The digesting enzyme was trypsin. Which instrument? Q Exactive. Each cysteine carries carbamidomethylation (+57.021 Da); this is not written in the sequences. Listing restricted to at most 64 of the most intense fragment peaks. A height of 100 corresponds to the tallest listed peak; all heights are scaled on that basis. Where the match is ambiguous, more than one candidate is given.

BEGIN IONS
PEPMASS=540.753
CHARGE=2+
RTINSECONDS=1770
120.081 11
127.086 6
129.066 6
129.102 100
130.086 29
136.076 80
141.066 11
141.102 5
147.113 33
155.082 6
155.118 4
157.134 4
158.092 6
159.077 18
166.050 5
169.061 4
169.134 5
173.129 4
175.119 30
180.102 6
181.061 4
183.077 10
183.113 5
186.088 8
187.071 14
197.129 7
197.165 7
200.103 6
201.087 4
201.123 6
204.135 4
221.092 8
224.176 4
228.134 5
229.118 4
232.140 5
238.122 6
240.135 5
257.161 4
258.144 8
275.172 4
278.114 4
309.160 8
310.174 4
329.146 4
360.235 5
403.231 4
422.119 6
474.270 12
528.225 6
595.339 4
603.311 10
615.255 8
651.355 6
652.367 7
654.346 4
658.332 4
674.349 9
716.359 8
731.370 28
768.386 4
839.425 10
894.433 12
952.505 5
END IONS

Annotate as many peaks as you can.
y1 +R	175.12
y3 +VE	403.23
y4 +A	474.27
y5 +E	603.31
y6 +A	674.35
y7 +G	731.37
y8 +Y	894.43
b2 +GE	187.07
y1-NH3	158.09
b2-H2O	169.06
a2	159.08
internal GAEA	329.15
imm(Y)	136.08

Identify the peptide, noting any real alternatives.
* GEYGAEAVER, 99%

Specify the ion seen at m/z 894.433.
The ion y8 accounts for m/z 894.433: the last 8 residues (YGAEAVER), charge 1+.

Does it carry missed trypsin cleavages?
The peptide contains none.

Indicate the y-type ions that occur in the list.
y1, y3, y4, y5, y6, y7 and y8.